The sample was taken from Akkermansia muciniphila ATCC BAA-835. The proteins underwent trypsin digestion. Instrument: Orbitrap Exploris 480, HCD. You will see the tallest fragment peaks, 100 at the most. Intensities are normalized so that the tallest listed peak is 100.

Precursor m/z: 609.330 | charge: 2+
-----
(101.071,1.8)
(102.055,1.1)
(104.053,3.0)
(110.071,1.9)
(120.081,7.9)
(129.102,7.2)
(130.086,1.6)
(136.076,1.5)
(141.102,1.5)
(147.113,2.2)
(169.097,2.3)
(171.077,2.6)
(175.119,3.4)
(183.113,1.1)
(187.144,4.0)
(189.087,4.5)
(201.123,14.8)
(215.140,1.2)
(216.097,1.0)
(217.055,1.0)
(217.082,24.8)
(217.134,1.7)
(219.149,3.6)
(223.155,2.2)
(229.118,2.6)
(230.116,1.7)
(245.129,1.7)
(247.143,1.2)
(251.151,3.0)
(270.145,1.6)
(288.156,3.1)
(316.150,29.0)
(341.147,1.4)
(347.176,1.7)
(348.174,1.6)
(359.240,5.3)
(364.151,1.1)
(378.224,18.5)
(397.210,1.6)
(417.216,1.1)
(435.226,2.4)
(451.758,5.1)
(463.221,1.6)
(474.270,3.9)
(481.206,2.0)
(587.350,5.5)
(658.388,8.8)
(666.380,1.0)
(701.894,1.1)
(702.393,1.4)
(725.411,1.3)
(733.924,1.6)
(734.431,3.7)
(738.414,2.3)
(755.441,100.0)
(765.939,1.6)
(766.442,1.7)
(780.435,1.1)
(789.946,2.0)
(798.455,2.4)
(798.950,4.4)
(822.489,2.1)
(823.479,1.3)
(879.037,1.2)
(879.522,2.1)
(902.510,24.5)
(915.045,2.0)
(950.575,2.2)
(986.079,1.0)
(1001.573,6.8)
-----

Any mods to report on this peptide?
No.

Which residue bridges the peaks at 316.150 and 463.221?
The spacing of 147.071 matches phenylalanine (F), whose residue mass is 147.068.

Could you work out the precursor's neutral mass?
1216.645 Da, found by subtracting 1.00728 from the m/z and multiplying the difference by 2.

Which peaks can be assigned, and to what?
175.12,y1
359.24,y3
474.27,y4
587.35,y5
658.39,y6
755.44,y7
378.22,y7^2+
902.51,y8
451.76,y8^2+
1001.57,y9
217.08,b2
316.15,b3
463.22,b4
738.41,y7-17
189.09,a2
288.16,a3
435.23,a4
141.10,int. PA-28
169.10,int. PA
201.12,int. LD-28
217.13,int. FP-28
219.15,int. VF-28
229.12,int. LD
245.13,int. FP
247.14,int. VF
397.21,int. PALD
120.08,immonium F

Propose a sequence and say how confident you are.
TDVFPALDLAR
Assignment confidence: confident, 99%

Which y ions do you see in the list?
y1, y3, y4, y5, y6, y7, y8 and y9.

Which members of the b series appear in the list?
b2, b3 and b4.